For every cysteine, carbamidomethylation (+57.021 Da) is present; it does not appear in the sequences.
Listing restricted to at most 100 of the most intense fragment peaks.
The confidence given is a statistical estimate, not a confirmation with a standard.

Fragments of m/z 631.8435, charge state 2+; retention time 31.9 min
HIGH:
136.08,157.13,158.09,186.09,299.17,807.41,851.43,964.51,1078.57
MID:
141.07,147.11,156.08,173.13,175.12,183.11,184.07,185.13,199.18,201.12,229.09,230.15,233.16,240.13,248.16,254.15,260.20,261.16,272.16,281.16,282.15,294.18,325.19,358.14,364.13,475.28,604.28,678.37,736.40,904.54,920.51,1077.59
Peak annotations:
- 147.11: y1 +K
- 248.16: y2 +T
- 736.40: y6
- 851.43: y7 +D
- 964.51: y8 +L
- 1077.59: y9 +I
- 186.09: b2 +NA
- 299.17: b3 +I
- 230.15: y2-H2O
- 281.16: b3-H2O
- 282.15: b3-NH3
- 158.09: a2
- 157.13: int(AI-CO)
- 185.13: int(AI)
Candidate: NAILDNFNITK (0.99)
Molecular formula: C56H91N15O18 | Theoretical neutral mass: 1261.6667 Da | Error: +4.6 ppm | Share of listed intensity explained: 58% | Backbone bonds with an ion: 6 of 10 | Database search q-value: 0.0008 | Observed mass: 1261.672 Da

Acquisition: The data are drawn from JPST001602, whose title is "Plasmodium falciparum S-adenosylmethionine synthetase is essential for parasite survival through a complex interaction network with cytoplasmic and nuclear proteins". Conditions of this sample: organism: Plasmodium falciparum; strain: NF54; extract: streptavidin pull-down of biotinylated proteins; method: nanoLC-MS/MS Orbitrap Exploris 480 DDA positive mode. Enzymatic digestion was performed using trypsin. Method used for fragmentation: HCD.